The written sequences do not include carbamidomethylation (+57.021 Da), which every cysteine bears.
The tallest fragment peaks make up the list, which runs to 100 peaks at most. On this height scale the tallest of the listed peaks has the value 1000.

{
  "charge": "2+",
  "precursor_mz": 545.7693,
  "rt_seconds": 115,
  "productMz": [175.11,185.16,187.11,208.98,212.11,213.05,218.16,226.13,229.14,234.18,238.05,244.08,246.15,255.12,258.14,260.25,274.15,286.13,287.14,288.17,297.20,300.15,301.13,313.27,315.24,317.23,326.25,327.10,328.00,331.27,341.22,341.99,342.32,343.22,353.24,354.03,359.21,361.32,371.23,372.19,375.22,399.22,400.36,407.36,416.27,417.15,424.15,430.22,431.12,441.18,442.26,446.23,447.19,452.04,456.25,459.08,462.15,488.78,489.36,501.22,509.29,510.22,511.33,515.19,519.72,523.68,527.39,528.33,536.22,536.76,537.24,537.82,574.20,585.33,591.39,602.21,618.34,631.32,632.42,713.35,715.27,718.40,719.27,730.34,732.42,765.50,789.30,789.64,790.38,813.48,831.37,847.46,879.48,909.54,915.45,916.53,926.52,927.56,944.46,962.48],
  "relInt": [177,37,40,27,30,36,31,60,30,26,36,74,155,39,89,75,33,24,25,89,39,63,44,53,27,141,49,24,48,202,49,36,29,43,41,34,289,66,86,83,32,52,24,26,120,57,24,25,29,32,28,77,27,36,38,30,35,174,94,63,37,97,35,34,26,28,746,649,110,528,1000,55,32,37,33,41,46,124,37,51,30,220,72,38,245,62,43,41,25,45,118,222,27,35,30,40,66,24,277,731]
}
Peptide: KDDNEQTLK
Match probability: 99%
Modified residues: none
Calculated mass: 1089.5302 Da
Precursor mass error: -5.7 ppm
Share of listed intensity explained: 41%
From protein: Adenylate kinase active site lid domain-containing protein (AB1Y20_012175, A0AB34IQF8)
Protein positions: 176-184
Residues whose order the peaks leave open: none
Annotation: 260.25 y2; 361.32 y3; 489.36 y4; 618.34 y5; 732.42 y6; 847.46 y7; 962.48 y8; 244.08 b2; 359.21 b3; 602.21 b5; 730.34 b6; 831.37 b7; 416.27 b7++; 944.46 b8; 343.22 y3-H2O; 226.13 b2-H2O; 341.22 b3-H2O; 456.25 b4-NH3; 585.33 b5-NH3; 713.35 b6-NH3; 926.52 b8-H2O; 331.27 a3; 537.24 prec-H2O++; 927.56 b8-H2O isotope

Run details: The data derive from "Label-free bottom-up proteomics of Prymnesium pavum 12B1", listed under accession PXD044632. Biological source: Prymnesium parvum. Experimental condition: strain: 12B1; material: lyophilized cell pellet; extract: tryptic peptides (urea/SDS lysate). Digest: trypsin. Fragmentation by CID; spectra measured on Orbitrap Fusion. Low-resolution MS/MS; allow 0.5 m/z on fragment masses.